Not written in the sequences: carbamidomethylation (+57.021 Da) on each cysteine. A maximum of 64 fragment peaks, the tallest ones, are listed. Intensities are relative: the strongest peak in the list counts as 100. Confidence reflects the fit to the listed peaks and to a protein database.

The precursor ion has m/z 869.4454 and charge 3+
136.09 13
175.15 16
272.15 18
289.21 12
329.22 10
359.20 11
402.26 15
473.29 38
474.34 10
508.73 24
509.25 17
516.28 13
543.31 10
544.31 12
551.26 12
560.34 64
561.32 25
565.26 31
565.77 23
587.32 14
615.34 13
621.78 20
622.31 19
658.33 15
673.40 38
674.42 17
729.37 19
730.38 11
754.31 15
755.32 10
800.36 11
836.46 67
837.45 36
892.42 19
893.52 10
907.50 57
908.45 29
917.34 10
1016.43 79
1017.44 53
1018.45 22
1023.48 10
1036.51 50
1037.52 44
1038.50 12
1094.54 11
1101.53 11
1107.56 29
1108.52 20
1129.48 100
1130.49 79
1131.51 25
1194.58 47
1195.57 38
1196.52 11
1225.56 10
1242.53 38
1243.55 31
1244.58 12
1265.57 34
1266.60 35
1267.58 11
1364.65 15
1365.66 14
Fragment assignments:
  136.09 imm(Y)
  175.15 y1
  272.15 y2-NH3
  289.21 y2
  402.26 y3
  473.29 y4
  474.34 y4 13C
  508.73 b10(2+)
  516.28 a5
  543.31 y5-NH3
  544.31 b5
  560.34 y5
  561.32 y5 13C
  565.26 b11(2+)
  587.32 a6
  615.34 b6
  621.78 b12(2+)
  658.33 a7
  673.40 y6
  674.42 y6 13C
  800.36 b8
  836.46 y7
  837.45 y7 13C
  907.50 y8
  908.45 y8 13C
  1016.43 b10
  1017.44 b10 13C
  1036.51 y9
  1094.54 b22-NH3(2+) or b22-H2O(2+)
  1101.53 a11
  1107.56 y10
  1108.52 y10 13C
  1129.48 b11
  1130.49 b11 13C
  1194.58 y11
  1195.57 y11 13C
  1225.56 b12-NH3
  1242.53 b12
  1243.55 b12 13C
  1265.57 y12
  1364.65 y13
  1365.66 y13 13C
ID: VYSGHAANTDIIVASAEAYLSALNR (0.99)
Modified residues: none; Elemental formula: C114H180N32O38; Calculated monoisotopic mass: 2605.3136 Da; Error: +0.3 ppm; Cleavages seen: 18 of 24; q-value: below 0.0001; Protein: 2-isopropylmalate synthase (leuA, Q112U2); Taxon: Trichodesmium erythraeum; Precursor neutral mass: 2605.314 Da

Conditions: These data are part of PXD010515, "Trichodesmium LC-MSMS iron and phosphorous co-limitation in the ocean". Sample organism: Trichodesmium erythraeum IMS101. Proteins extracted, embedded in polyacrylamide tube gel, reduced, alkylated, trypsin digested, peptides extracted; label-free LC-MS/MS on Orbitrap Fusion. The digesting enzyme was trypsin. The mass spectrometer was Orbitrap Fusion. The fragment scans are low resolution (about ±0.5 m/z).